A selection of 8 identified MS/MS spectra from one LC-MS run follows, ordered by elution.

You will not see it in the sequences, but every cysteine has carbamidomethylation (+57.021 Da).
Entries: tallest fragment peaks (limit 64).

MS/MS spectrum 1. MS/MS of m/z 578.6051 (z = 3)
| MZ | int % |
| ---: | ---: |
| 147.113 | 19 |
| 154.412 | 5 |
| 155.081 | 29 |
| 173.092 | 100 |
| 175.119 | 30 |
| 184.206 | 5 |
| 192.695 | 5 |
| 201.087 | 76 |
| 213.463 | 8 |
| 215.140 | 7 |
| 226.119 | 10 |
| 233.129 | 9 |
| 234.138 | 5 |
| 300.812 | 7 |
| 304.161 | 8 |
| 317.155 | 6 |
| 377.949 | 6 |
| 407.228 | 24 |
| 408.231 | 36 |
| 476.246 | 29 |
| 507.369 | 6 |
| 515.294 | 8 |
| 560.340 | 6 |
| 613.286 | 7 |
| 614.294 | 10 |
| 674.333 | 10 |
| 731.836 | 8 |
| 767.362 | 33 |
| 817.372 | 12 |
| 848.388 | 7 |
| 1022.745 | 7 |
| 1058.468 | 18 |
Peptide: AEADSTSVRPEDATER (fairly high)
Explained peaks:
173.092	a2
201.087	b2
767.362	y14++
175.119	y1
476.246	y4
817.372	y7
674.333	y12++
731.836	y13++
304.161	y2

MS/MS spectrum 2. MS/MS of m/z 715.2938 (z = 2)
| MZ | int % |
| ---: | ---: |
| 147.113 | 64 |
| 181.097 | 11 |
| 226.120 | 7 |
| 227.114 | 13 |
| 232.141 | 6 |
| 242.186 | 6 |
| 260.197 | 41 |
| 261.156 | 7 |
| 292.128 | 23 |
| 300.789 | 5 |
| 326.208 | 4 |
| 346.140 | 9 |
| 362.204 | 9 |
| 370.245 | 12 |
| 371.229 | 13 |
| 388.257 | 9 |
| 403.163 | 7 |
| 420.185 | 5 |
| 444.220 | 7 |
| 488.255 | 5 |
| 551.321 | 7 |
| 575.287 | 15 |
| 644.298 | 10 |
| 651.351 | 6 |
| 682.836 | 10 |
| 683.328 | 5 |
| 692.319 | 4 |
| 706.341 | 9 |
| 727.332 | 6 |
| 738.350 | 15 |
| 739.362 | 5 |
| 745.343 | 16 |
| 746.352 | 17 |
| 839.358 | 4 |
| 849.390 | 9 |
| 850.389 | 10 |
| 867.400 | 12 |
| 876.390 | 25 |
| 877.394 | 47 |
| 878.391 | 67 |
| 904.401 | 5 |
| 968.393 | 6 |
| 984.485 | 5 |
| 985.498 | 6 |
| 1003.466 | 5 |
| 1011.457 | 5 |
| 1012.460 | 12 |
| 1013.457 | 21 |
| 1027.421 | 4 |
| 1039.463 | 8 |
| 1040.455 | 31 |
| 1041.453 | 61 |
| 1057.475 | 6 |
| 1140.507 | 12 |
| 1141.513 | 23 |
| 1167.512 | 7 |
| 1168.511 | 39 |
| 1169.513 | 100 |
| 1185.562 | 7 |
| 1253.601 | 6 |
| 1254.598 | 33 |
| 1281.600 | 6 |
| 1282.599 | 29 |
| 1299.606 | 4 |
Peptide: [-17.0265]-QYAGCEYSQQGR (fairly high)
Explained peaks:
575.287	y5
738.350	y6
867.400	y7
849.390	y7-H2O
346.140	b3
403.163	b4
232.141	y2
488.255	y4
1027.421	y8
Probable second peptide in the scan: RCEFVM[+15.9949]EVTNK (2+), giving y1 147.113, y2 261.156, y3 362.204, b5 692.319, b6 839.358, b7 968.393, b9 1168.511

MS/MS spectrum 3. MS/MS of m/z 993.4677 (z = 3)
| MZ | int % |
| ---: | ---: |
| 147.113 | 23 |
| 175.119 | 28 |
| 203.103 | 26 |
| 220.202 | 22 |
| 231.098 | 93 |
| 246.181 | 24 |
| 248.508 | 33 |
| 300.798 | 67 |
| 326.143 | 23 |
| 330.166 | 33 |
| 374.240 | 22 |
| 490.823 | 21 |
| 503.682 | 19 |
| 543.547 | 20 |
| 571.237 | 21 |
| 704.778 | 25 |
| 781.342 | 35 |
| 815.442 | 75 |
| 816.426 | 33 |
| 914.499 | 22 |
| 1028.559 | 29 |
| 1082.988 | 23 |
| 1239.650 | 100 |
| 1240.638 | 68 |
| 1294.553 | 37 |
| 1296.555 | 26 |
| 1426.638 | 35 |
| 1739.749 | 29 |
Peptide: TEVAAGDHPTDAEMKGEPNNVAGNQAQVK (fairly high)
Explained peaks:
1239.650	y12
231.098	b2
815.442	y8
1294.553	b13
781.342	b8
330.166	b3
1028.559	y10
1739.749	b17
203.103	a2
246.181	y2
147.113	y1
914.499	y9
374.240	y3

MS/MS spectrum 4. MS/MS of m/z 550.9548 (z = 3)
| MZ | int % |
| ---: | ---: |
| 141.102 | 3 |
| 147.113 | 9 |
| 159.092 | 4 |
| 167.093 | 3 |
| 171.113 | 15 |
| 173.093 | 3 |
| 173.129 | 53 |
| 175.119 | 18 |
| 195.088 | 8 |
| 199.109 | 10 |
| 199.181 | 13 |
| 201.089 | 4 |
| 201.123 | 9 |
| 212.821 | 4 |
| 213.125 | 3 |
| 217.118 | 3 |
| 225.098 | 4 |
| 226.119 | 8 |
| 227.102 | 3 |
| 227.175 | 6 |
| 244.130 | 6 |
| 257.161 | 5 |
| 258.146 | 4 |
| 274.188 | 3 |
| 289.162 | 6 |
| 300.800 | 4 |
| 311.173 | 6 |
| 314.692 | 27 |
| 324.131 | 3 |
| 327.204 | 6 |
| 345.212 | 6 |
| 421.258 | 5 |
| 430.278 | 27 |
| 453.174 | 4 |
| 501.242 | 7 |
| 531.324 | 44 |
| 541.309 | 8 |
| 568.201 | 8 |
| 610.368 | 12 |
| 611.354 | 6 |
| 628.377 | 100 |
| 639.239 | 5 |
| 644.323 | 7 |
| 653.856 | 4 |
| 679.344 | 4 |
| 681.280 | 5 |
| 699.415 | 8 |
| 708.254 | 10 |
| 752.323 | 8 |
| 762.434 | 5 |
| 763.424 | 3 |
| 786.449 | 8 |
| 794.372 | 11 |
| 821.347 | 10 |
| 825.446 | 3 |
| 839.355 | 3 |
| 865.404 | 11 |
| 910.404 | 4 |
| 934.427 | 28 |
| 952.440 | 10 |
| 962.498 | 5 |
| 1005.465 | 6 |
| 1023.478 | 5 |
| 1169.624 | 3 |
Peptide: IIGHEEDASAPTGVVR (high)
Explained peaks:
628.377	y6
531.324	y5
934.427	b9-H2O
314.692	y6++
430.278	y4
175.119	y1
171.113	int. IG
199.181	a2
610.368	y6-H2O
794.372	b7
865.404	b8
952.440	b9
199.109	int. PT
786.449	y8
195.088	int. GH
699.415	y7
1005.465	b10-H2O
227.175	b2
611.354	y6-NH3
1023.478	b10
421.258	b4
257.161	y2-NH3
453.174	int. GHEE
679.344	b6
258.146	int. TGV
167.093	int. GH-CO
274.188	y2
324.131	int. GHE

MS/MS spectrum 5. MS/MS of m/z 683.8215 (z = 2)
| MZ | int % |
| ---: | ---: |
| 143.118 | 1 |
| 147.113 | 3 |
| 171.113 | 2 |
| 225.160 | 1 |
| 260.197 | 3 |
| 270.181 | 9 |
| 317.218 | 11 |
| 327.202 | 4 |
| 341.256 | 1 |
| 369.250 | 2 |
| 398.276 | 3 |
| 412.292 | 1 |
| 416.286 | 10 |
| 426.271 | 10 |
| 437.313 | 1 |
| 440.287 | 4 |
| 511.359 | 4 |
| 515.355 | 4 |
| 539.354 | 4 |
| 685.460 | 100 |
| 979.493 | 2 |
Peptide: QDGSPFAM[+15.9949]EQIK (fairly high)
Explained peaks:
147.113	y1
260.197	y2
979.493	y8

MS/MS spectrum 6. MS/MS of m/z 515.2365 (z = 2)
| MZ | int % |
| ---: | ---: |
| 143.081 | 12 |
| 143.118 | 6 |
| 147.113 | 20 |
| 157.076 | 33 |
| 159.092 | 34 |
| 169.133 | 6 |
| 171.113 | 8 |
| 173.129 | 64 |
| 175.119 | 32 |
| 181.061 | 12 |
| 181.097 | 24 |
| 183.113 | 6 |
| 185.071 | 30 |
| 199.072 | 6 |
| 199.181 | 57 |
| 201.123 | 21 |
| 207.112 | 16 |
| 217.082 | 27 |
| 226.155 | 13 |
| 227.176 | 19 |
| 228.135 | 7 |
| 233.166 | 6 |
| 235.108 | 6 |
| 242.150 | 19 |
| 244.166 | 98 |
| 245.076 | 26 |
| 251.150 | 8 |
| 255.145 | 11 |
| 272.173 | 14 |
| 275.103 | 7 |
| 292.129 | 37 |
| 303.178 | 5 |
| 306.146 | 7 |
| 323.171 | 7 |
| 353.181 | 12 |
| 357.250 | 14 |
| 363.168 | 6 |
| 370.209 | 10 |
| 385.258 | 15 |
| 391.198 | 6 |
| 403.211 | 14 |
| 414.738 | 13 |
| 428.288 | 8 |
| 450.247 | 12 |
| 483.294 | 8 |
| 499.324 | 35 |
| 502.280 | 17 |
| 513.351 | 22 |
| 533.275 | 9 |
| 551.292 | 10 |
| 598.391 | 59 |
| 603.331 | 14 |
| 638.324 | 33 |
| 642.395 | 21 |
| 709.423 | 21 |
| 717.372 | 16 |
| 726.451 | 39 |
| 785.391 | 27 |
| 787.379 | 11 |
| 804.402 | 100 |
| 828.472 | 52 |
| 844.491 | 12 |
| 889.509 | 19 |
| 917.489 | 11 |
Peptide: DEFSTFGAR (fairly high)
Explained peaks:
638.324	y6
175.119	y1
217.082	a2
785.391	y7
245.076	b2
450.247	y4
551.292	y5
533.275	y5-H2O
303.178	y3
Probable second peptide in the scan: LLSNTVMPR (2+), giving b2 227.176, y2 272.173, y3 403.211, y4 502.280, y5 603.331, y6 717.372, y7 804.402, y8 917.489

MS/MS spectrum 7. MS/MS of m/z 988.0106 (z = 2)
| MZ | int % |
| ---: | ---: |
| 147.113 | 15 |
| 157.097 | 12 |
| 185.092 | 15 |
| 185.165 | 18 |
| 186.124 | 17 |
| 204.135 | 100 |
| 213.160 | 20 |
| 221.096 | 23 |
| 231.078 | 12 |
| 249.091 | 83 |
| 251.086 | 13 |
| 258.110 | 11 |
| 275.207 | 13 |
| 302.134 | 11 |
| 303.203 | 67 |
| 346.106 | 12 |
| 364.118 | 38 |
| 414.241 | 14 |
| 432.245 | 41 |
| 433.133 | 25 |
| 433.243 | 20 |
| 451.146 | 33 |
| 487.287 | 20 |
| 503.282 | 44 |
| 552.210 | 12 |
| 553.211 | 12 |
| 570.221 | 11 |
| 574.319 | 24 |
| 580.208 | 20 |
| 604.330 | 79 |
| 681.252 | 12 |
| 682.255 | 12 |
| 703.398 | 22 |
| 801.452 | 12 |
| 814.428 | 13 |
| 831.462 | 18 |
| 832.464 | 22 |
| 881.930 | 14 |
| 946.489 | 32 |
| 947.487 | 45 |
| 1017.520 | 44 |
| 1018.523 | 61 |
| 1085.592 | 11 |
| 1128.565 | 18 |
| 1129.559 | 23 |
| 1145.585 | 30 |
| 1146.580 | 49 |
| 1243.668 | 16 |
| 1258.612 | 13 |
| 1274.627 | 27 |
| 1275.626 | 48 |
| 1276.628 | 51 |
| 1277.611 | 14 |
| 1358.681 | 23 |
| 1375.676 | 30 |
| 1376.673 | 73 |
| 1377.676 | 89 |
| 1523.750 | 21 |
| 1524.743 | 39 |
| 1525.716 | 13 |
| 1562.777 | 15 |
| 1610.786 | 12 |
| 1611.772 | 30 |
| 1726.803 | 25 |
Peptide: LVAEGFDSANGINISPDKK (fairly high)
Explained peaks:
574.319	y5
1358.681	y13
213.160	b2
487.287	y4
185.165	a2
1243.668	y12
1562.777	y15
147.113	y1
881.930	y17++
275.207	y2
801.452	y7
1085.592	y10
Probable second peptide in the scan: M[+15.9949]TDSFTEQADQVTAEVGK (2+), giving y2 204.135, b2 249.091, y3 303.203, b3 364.118, y4 432.245, b4 451.146, y5 503.282, y6 604.330, y7 703.398, y8 831.462, y9 946.489, y10 1017.520, y11 1145.585, y12 1274.627, y13 1375.676

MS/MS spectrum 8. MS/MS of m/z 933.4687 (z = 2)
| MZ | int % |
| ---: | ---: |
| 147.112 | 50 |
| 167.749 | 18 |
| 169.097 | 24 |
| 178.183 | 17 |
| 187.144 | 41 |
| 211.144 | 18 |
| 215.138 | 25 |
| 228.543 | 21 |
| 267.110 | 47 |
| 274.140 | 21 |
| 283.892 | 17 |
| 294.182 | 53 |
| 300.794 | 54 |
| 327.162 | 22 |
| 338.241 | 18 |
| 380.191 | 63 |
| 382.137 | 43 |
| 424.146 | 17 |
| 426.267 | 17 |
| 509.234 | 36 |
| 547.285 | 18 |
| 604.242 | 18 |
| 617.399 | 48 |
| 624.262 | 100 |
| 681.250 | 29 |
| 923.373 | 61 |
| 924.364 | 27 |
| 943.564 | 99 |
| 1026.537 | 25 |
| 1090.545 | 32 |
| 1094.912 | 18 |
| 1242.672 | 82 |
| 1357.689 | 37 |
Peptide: LEHEDPSDPQTPLIFK (fairly high)
Explained peaks:
624.262	b5
943.564	y8
1242.672	y11
380.191	b3
923.373	b8
294.182	y2
147.112	y1
617.399	y5
267.110	int. EH
382.137	int. HED
1357.689	y12
509.234	b4
215.138	a2
211.144	int. PL

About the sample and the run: Sample from Rattus norvegicus. Sample conditions: strain: Sprague-Dawley; material: liver; treatment: disulfiram; dose: 100 mg/kg body weight; medium: standard diet; time: 12 weeks. Enzyme: trypsin. Mass spectrometer: Q Exactive. Fragmentation method: HCD.